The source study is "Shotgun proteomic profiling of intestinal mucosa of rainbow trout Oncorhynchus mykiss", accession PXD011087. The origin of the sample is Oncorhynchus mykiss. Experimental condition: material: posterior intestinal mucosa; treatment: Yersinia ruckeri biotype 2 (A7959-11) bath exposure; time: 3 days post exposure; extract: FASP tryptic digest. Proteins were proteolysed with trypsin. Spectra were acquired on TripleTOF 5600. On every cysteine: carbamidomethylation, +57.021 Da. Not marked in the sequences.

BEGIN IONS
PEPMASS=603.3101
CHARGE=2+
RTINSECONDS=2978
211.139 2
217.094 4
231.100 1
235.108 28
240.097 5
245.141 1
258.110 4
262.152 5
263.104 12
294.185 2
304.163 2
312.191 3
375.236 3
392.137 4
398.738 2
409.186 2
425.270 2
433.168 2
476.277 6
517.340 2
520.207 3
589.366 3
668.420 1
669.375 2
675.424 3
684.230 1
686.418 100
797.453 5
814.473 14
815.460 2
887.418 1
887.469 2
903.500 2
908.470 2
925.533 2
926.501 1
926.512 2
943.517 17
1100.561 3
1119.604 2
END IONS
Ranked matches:
1. DFEQPLTISR, 99%
Modifications: none; Theoretical neutral mass: 1204.6088 Da; Matched intensity: 81%; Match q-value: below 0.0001
Assignments:
m/z 262.152: y2
m/z 375.236: y3
m/z 476.277: y4
m/z 589.366: y5
m/z 686.418: y6
m/z 814.473: y7
m/z 943.517: y8
m/z 263.104: b2
m/z 520.207: b4
m/z 668.420: y6-H2O
m/z 797.453: y7-NH3
m/z 398.738: y7-H2O++
m/z 926.501: y8-NH3
m/z 235.108: a2
m/z 240.097: EQ-H2O internal
m/z 258.110: EQ internal
m/z 312.191: PLT internal